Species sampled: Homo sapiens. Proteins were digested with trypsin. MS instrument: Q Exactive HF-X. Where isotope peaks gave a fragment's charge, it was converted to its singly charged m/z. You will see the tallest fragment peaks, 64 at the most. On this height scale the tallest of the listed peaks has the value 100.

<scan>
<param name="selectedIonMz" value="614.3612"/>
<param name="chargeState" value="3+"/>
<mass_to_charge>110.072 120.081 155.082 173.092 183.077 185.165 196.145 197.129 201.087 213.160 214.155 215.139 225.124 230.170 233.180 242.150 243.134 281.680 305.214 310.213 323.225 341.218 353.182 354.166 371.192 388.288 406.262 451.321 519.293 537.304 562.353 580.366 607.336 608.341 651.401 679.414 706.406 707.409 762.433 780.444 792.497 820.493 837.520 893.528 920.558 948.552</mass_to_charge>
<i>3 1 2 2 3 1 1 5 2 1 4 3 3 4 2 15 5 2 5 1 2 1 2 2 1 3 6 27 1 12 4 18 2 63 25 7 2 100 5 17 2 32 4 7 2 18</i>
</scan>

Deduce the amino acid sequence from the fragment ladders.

The 3+ precursor at m/z 614.3612 corresponds to a neutral mass of 1840.062 Da.

In the y series, reading runs from the C-terminus and begins at water plus a proton (19.018):
y1 451.321: +432.303 = K(+304.21)
y2 580.366: +129.045 = E
y3 651.401: +71.035 = A
y4 780.444: +129.043 = E
y5 893.528: +113.084 = L/I
From the last y ion to the whole peptide (MH+): 947.54 = a gap, left open

Stepping through the b ions from the N-terminus, beginning from a proton (1.007):
b1 406.262: +405.255 = T with the terminal +304.21
b2 537.304: +131.042 = M
b3 608.341: +71.037 = A
b4 707.409: +99.068 = V
b5 820.493: +113.084 = L/I
b6 948.552: +128.059 = Q

The match is (+304.21)-TMAVLQIEAEK(+304.21) (calculated mass 1840.063 Da). The mass differences alone cannot distinguish L from I.

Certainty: 99%
Fragment annotation:
ion	m/z
EA-CO internal	173.092
EA-H2O internal	183.077
VL-CO internal	185.165
EA internal	201.087
VL internal	213.160
LQ-CO internal	214.155
IE-CO internal	215.139
IE-H2O internal	225.124
LQ internal	242.150
IE internal	243.134
y2-H2O²⁺	281.680
intact tag	305.214
VLQ internal	341.218
QIE-H2O internal	353.182
QIE internal	371.192
b1	406.262
y1	451.321
b2-H2O	519.293
b2	537.304
y2-H2O	562.353
y2	580.366
b3	608.341
y3	651.401
a4	679.414
b4	707.409
y4-H2O	762.433
y4	780.444
a5	792.497
b5	820.493
y5	893.528
a6	920.558
b6	948.552